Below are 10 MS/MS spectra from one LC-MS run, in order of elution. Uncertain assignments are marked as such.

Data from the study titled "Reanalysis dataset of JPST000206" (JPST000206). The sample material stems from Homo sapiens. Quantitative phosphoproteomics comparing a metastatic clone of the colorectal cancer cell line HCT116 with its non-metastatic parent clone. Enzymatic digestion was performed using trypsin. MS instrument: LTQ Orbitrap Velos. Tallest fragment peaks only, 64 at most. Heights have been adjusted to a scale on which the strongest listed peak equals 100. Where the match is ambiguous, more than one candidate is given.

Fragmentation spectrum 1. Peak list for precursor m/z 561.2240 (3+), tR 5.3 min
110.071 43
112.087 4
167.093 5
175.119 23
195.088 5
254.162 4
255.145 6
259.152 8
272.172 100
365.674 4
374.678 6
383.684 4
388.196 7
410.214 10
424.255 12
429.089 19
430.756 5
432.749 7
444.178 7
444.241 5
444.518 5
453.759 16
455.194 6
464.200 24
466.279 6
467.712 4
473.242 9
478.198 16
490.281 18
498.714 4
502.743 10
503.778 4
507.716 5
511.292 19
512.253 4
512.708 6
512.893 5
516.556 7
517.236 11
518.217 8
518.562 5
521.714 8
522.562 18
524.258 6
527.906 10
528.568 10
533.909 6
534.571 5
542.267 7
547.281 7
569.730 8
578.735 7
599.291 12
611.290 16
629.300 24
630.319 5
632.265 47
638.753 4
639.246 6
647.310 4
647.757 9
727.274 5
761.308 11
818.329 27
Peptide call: [iTRAQ4plex]-NEEDEGHSNSS[Phospho]PR (95%)
Residues the ladder does not order: S10-S11
Ion assignments: 110.071 immonium H | 112.087 immonium R-NH3 | 167.093 internal GH-CO | 175.119 y1 | 195.088 internal GH | 254.162 y2-H2O | 255.145 y2-NH3 | 259.152 b1 | 272.172 y2 | 383.684 y7-H3PO4++ | 388.196 b2 | 478.198 b7++ | 512.708 b8-H2O++ | 517.236 b3 | 521.714 b8++ | 528.568 prec-H3PO4+++ | 542.267 y5-H3PO4 | 569.730 b9-H2O++ | 578.735 b9++ | 629.300 y6-H3PO4 | 632.265 b4 | 727.274 y6 | 761.308 b5 | 818.329 b6

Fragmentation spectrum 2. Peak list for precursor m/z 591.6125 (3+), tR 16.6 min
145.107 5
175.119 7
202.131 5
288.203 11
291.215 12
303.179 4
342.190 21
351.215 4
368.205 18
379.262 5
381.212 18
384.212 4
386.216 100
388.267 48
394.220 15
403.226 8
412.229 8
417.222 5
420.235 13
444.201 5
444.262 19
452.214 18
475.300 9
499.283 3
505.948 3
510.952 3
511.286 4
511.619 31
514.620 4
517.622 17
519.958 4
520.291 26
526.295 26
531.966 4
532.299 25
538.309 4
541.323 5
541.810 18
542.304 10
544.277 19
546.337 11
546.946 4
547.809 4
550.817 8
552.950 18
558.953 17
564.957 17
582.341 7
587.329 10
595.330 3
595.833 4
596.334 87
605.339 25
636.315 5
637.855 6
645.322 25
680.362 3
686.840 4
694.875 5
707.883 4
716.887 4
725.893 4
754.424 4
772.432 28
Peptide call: [iTRAQ4plex]-GTT[Phospho]PPRS[Phospho]PEASPK[iTRAQ4plex] (99%)
Residues the ladder does not order: P4-S7, P8-E9
Ion assignments: 145.107 cleaved tag | 202.131 b1 | 291.215 y1 | 303.179 b2 | 351.215 internal PPR | 386.216 b3-H3PO4 | 388.267 y2 | 452.214 b7-H3PO4++ | 475.300 y3 | 499.283 y8-H3PO4++ | 546.337 y4 | 547.809 y9-H3PO4++ | 558.953 prec-H3PO4+++ | 596.334 y10-H3PO4++ | 636.315 y10-H2O++ | 645.322 y10++ | 686.840 y11-H3PO4++ | 754.424 y6-H2O | 772.432 y6

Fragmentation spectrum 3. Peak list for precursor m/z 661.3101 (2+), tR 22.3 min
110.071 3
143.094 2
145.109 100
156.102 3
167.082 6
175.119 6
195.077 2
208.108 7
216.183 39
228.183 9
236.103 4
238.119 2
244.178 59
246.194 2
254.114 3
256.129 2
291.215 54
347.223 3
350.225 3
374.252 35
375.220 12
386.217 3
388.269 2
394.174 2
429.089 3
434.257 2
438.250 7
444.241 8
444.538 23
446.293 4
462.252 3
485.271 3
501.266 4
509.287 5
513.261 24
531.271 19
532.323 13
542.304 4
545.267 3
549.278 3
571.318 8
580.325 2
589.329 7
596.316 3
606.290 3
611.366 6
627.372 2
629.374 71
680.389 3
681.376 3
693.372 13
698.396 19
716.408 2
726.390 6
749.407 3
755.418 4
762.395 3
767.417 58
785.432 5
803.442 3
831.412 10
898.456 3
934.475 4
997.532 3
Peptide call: [iTRAQ4plex]-VMSS[Phospho]PSAM[Oxidation]K[iTRAQ4plex] (95%)
Residues the ladder does not order: none
Ion assignments: 145.109 cleaved tag | 216.183 a1 | 238.119 internal PSA-H2O | 244.178 b1 | 256.129 internal PSA | 291.215 y1 | 347.223 a2 | 374.252 y2-CH4SO | 375.220 b2 | 434.257 a3 | 438.250 y2 | 444.241 b3-H2O | 462.252 b3 | 509.287 y3 | 531.271 b4-H3PO4 | 532.323 y4-CH4SO | 596.316 y4 | 629.374 y5-CH4SO | 693.372 y5 | 762.395 y6-H3PO4

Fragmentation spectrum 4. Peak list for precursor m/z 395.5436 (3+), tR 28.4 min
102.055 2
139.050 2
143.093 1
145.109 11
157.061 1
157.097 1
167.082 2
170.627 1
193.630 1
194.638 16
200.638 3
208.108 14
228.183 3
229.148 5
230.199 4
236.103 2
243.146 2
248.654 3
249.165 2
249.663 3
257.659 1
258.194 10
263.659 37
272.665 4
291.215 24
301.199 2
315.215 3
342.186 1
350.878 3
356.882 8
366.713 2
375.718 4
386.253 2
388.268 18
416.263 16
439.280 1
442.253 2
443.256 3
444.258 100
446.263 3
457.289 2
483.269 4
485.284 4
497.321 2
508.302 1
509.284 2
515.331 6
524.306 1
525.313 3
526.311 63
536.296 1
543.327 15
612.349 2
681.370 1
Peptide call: [iTRAQ4plex]-IGEVSS[Phospho]PK[iTRAQ4plex] (95%)
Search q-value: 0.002 | Residues the ladder does not order: S5-S6
Ion assignments: 102.055 immonium E | 145.109 cleaved tag | 194.638 y2++ | 229.148 y3-H3PO4++ | 230.199 a1 | 258.194 b1 | 272.665 y4-H3PO4++ | 291.215 y1 | 315.215 b2 | 388.268 y2 | 416.263 a3 | 444.258 b3 | 457.289 y3-H3PO4 | 515.331 a4 | 525.313 b4-H2O | 543.327 b4 | 612.349 b5-H2O

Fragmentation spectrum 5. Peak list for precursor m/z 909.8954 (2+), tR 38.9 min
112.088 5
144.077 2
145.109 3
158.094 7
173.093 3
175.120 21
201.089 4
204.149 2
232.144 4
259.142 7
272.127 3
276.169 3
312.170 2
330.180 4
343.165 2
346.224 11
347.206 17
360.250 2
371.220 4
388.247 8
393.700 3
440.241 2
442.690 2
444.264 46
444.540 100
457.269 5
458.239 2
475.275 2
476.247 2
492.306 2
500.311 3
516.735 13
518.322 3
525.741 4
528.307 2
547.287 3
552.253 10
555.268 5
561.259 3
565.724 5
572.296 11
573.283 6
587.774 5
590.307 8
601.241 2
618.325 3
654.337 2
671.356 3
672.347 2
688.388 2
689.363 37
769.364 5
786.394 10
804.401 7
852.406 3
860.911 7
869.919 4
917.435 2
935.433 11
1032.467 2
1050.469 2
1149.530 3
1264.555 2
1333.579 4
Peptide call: [iTRAQ4plex]-SRS[Phospho]DVDMDAAAEATR (99%)
Residues the ladder does not order: none
Ion assignments: 112.088 immonium R-NH3 | 145.109 cleaved tag | 158.094 y1-NH3 | 173.093 internal AT | 175.120 y1 | 201.089 internal AE | 204.149 a1 | 232.144 b1 | 259.142 y2-NH3 | 272.127 internal AAE | 276.169 y2 | 330.180 y3-NH3 | 343.165 internal AAAE | 347.206 y3 | 360.250 a2 | 371.220 b2-NH3 | 388.247 b2 | 393.700 y8-H2O++ | 457.269 b3-H3PO4 | 458.239 y4-H2O | 476.247 y4 | 516.735 b8-H3PO4++ | 525.741 y10++ | 547.287 y5 | 552.253 b9-H3PO4++ | 565.724 b8++ | 572.296 b4-H3PO4 | 587.774 b10-H3PO4++ | 601.241 b9++ | 618.325 y6 | 671.356 b5-H3PO4 | 689.363 y7 | 786.394 b6-H3PO4 | 804.401 y8 | 860.911 prec-H3PO4++ | 917.435 b7-H3PO4 | 935.433 y9 | 1032.467 b8-H3PO4 | 1050.469 y10 | 1149.530 y11 | 1264.555 y12 | 1333.579 y13-H3PO4

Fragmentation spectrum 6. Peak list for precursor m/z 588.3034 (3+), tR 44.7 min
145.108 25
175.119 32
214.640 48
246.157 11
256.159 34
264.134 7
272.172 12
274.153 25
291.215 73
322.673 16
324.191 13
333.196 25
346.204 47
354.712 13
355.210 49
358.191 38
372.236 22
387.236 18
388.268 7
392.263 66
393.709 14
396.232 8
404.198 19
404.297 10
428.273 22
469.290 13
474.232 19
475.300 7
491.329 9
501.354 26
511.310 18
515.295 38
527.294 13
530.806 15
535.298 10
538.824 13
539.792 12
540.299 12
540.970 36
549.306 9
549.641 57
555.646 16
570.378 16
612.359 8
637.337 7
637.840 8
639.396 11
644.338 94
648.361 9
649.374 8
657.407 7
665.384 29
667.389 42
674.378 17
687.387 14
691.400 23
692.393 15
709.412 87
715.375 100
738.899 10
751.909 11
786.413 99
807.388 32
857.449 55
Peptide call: [iTRAQ4plex]-ELQEAAAVPTT[Phospho]PRR (95%)
Residues the ladder does not order: P9-T11, P12-R13
Ion assignments: 145.108 cleaved tag | 175.119 y1 | 214.640 y3++ | 246.157 a1 | 256.159 y4-H3PO4++ | 274.153 b1 | 355.210 y6-H3PO4++ | 387.236 b2 | 404.198 y6++ | 428.273 y3 | 511.310 y4-H3PO4 | 515.295 b3 | 555.646 prec-H3PO4+++ | 612.359 y5-H3PO4 | 644.338 b4 | 687.387 a5 | 709.412 y6-H3PO4 | 715.375 b5 | 786.413 b6 | 807.388 y6 | 857.449 b7

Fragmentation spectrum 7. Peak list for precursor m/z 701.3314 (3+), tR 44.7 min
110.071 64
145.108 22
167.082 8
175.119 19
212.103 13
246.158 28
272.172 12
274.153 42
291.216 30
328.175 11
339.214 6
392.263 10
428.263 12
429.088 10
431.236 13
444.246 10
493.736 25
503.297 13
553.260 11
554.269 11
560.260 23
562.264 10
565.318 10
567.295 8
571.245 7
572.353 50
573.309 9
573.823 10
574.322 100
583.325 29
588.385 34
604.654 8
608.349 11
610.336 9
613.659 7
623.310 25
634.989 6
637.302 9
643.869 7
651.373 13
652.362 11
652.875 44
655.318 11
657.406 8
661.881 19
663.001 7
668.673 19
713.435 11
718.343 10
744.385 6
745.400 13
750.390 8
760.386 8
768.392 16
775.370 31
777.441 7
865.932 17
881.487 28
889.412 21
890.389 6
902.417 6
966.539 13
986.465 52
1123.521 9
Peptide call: [iTRAQ4plex]-EPNS[Phospho]TILHPNGGTEQGAR (50%); alternatively [iTRAQ4plex]-EPNST[Phospho]ILHPNGGTEQGAR (45%)
The site of the modification is ambiguous.
Ion assignments (top candidate): 110.071 immonium H | 145.108 cleaved tag | 175.119 y1 | 212.103 internal PN | 246.158 y2 | 274.153 b1 | 431.236 y4 | 493.736 y10++ | 553.260 y11-H2O++ | 554.269 b4-H3PO4 | 562.264 y11++ | 655.318 b5-H3PO4 | 668.673 prec-H3PO4+++ | 718.343 y7 | 760.386 y15-H3PO4++ | 768.392 b6-H3PO4 | 775.370 y8 | 865.932 y17-H3PO4++ | 881.487 b7-H3PO4 | 889.412 y9 | 986.465 y10 | 1123.521 y11

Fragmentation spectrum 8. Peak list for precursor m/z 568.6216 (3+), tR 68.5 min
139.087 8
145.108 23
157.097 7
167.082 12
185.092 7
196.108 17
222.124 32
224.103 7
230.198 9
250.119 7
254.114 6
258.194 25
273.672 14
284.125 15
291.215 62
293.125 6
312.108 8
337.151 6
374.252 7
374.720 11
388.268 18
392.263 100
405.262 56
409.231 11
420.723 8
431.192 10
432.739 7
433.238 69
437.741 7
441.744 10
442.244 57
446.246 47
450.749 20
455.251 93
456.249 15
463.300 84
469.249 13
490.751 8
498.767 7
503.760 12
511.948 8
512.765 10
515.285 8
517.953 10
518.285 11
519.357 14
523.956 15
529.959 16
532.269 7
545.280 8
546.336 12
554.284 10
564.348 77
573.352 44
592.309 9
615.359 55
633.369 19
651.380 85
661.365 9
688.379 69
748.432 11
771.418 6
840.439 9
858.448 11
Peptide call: [iTRAQ4plex]-LFPADTS[Phospho]PSTATK[iTRAQ4plex] (90%); alternatively [iTRAQ4plex]-LFPADT[Phospho]SPSTATK[iTRAQ4plex] (10%)
The site of the modification is ambiguous.
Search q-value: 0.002 | Residues the ladder does not order: P3-A4, T6-S7
Ion assignments (top candidate): 145.108 cleaved tag | 157.097 internal PS-CO | 167.082 internal PS-H2O | 185.092 internal PS | 230.198 a1 | 258.194 b1 | 273.672 y4-H2O++ | 284.125 internal PAD | 291.215 y1 | 374.252 y2-H2O | 374.720 y6++ | 392.263 y2 | 405.262 b2 | 409.231 y7-H3PO4++ | 431.192 internal FPAD | 463.300 y3 | 546.336 y4-H2O | 564.348 y4 | 573.352 b4 | 633.369 y5-H2O | 651.380 y5 | 688.379 b5 | 748.432 y6 | 771.418 b6-H2O | 858.448 b7-H3PO4

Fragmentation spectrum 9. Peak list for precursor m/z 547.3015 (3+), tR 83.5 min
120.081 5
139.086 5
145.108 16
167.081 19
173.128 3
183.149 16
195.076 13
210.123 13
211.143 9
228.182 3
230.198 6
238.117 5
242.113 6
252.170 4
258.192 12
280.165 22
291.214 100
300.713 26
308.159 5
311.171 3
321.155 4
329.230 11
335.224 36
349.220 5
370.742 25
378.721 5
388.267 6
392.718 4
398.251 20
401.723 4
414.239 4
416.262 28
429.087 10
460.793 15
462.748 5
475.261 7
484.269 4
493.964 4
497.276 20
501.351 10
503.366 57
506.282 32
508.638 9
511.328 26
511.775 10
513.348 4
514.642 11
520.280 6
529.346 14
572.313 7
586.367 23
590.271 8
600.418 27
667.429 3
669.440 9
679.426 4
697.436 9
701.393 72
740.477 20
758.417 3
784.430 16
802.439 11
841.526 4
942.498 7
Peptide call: [iTRAQ4plex]-LASLGDTAS[Phospho]PLVK[iTRAQ4plex] (99%)
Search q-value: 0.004 | Residues the ladder does not order: A8-S9, L11-V12
Ion assignments: 145.108 cleaved tag | 183.149 internal PL-CO | 211.143 internal PL | 230.198 a1 | 258.192 b1 | 291.214 y1 | 300.713 y4++ | 329.230 b2 | 335.224 y5-H3PO4++ | 370.742 y6-H3PO4++ | 388.267 a3 | 398.251 b3-H2O | 416.262 b3 | 501.351 a4 | 503.366 y3 | 514.642 prec-H3PO4+++ | 529.346 b4 | 586.367 b5 | 600.418 y4 | 669.440 y5-H3PO4 | 701.393 b6 | 740.477 y6-H3PO4 | 784.430 b7-H2O | 802.439 b7 | 841.526 y7-H3PO4 | 942.498 b9-H3PO4

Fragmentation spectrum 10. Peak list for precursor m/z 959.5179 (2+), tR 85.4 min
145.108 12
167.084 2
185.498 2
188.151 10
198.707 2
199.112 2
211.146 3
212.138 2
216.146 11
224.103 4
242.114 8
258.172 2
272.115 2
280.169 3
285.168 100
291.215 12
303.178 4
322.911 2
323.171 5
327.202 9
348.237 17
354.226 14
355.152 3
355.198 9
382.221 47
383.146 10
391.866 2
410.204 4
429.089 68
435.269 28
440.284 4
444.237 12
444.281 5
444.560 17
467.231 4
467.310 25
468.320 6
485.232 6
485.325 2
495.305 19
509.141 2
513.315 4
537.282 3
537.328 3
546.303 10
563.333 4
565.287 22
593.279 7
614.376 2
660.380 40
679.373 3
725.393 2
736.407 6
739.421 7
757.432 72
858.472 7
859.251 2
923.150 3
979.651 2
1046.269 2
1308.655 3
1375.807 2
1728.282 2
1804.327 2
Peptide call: [iTRAQ4plex]-AS[Phospho]PLPSGLLTPPQSGK[iTRAQ4plex] (99%)
Residues the ladder does not order: P3-L4, P5-T10
Ion assignments: 145.108 cleaved tag | 188.151 a1 | 199.112 internal TP | 211.146 internal PL | 216.146 b1 | 224.103 internal PSG-H2O | 242.114 internal PSG | 285.168 b2-H3PO4 | 291.215 y1 | 323.171 internal PPQ | 348.237 y2 | 355.152 a2 | 355.198 internal LPSG | 382.221 b3-H3PO4 | 383.146 b2 | 410.204 internal PPQS | 435.269 y3 | 467.231 internal PPQSG | 495.305 b4-H3PO4 | 546.303 y4-NH3 | 563.333 y4 | 565.287 a4 | 593.279 b4 | 660.380 y5 | 736.407 b7-H3PO4 | 739.421 y6-H2O | 757.432 y6